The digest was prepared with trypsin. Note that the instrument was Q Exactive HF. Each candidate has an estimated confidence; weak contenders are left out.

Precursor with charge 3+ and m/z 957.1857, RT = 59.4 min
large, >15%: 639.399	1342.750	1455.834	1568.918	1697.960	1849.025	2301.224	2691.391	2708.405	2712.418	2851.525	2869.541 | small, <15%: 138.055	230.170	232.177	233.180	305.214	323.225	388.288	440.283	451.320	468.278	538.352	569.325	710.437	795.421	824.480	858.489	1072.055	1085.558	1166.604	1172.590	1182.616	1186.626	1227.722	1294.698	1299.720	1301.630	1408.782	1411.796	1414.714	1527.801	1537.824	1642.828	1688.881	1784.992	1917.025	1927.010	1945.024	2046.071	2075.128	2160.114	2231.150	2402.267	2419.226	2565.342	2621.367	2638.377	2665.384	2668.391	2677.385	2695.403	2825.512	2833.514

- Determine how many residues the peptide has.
  It has 17 residues.

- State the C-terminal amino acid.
  K = lysine.

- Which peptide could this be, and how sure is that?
  [+304.2071]-YTPEK[+304.2071]DILESC[+57.0215]TNATSK[+304.2071]
Estimated confidence: 0.99

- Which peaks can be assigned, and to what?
  m/z 305.214: whole tag
m/z 440.283: a1
m/z 451.320: y1
m/z 468.278: b1
m/z 538.352: y2
m/z 569.325: b2
m/z 639.399: y3
m/z 710.437: y4
m/z 795.421: b4
m/z 824.480: y5
m/z 1072.055: b13-NH3 2+
m/z 1085.558: y7
m/z 1166.604: b15 2+
m/z 1172.590: y8
m/z 1227.722: b5
m/z 1301.630: y9
m/z 1342.750: b6
m/z 1414.714: y10
m/z 1455.834: b7
m/z 1527.801: y11
m/z 1568.918: b8
m/z 1642.828: y12
m/z 1697.960: b9
m/z 1784.992: b10
m/z 1917.025: a11
m/z 1927.010: b11-H2O
m/z 1945.024: b11
m/z 2046.071: b12
m/z 2075.128: y13
m/z 2160.114: b13
m/z 2231.150: b14
m/z 2301.224: y15
m/z 2402.267: y16
m/z 2419.226: b16
m/z 2869.541: precursor

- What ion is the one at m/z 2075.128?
  mz=2075.128; ion=y13; description=the last 13 residues (KDILESCTNATSK), charge 1+

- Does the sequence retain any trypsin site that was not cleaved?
  1: after K5.

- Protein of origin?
  Cationic amino acid transporter 2 (Slc7a2, B5D5N9), residues 444 to 460; the same sequence is also encoded elsewhere (other genes: 2).

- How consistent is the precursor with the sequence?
  m/z calculated: 957.1860. Resulting error: -0.3 ppm.